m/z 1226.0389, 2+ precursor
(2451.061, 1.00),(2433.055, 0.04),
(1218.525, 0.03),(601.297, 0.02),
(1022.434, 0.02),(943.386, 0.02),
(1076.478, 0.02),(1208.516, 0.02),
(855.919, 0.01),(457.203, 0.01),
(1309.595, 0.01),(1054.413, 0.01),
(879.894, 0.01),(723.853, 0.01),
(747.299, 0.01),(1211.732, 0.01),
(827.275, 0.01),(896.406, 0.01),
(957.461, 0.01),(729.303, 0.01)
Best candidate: NGEWQNDVGAASSIYEEYYQK
Certainty: good
Other candidates: none in contention
Modifications: none; Chemical formula: C108H151N27O39; Intensity explained: 84%; Bond coverage: 5 of 20; Protein match: Spermidine/putrescine-binding periplasmic protein (potD, P0AFK9); Protein positions: 323-343; Neutral mass: 2450.063 Da; Order not fixed by the main ion series: N1-N6, D7-V8, G9-A11, S12-I14, Y15-E17, Y18-K21
Fragment annotation: y4 at 601.297 | y7 at 1022.434 | y10 at 1309.595 | b6 at 729.303 | b8 at 943.386 | b10-NH3 at 1054.413 | precursor at 2451.061

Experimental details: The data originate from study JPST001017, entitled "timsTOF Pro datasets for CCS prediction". The sample was sourced from Escherichia coli. The sample: run type: fraction series; extract: tryptic digest, SCX StageTip fractionation; fraction: SCX fraction 1. The protease here was trypsin. Note that the instrument was timsTOF Pro.